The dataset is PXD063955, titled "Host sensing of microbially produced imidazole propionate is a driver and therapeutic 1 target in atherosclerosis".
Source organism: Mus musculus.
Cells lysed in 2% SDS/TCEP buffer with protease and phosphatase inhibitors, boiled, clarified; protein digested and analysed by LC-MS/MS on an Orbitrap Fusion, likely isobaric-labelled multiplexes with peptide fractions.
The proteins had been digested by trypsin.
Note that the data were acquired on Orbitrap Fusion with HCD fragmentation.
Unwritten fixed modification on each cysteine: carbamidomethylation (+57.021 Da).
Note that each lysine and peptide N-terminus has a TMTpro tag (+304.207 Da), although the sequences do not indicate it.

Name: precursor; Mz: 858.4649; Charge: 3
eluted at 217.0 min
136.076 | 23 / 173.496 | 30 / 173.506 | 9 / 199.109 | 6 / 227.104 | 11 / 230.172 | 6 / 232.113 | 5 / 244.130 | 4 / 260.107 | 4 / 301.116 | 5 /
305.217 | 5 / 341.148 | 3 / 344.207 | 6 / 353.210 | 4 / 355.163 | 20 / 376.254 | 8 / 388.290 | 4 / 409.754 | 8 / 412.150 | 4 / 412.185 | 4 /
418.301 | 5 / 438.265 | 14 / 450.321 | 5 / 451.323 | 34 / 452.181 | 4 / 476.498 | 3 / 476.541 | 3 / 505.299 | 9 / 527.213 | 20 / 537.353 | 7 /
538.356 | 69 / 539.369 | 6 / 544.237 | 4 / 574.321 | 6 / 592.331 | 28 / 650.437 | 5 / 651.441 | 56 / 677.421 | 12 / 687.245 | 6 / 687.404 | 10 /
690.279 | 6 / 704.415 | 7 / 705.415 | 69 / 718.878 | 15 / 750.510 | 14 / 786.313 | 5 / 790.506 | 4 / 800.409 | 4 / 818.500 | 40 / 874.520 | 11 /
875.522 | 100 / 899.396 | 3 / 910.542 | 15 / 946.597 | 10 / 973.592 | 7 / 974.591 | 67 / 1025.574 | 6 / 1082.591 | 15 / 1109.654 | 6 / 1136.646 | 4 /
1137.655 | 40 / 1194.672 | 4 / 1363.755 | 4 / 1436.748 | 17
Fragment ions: 451.323 = y(1), 538.356 = y(2), 651.441 = y(3), 750.510 = y(4), 910.542 = y(5), 1025.574 = y(6), 1082.591 = y(7), 1436.748 = y(10), 718.878 = y(10)²⁺, 800.409 = y(11)²⁺, 376.254 = b(1), 505.299 = b(2), 592.331 = b(3), 705.415 = b(4), 818.500 = b(5), 875.522 = b(6), 974.591 = b(7), 1137.655 = b(8), 1363.755 = b(10), 574.321 = b(3)-H2O, 687.404 = b(4)-H2O, 677.421 = a(4), 790.506 = a(5), 946.597 = a(7), 1109.654 = a(8), 199.109 = int(PE-CO), 227.104 = int(PE), 232.113 = int(CV-CO), 260.107 = int(CV), 301.116 = int(QGD), 355.163 = int(PEQ), 412.185 = int(PEQG), 527.213 = int(PEQGD), 687.245 = int(PEQGDC), 136.076 = immonium Y, 305.217 = intact tag
Sequence: AESLIGVYPEQGDCVISK [confident, 99%]
Elemental formula: C101[13C]14H187N23[15N]4O36S
Precursor mass error: +1.0 ppm
Explained intensity: 81%
From protein: Structural maintenance of chromosomes protein 1A (Smc1a, Q9CU62)
Location: 1197-1214
Order taken from the database: P9-E10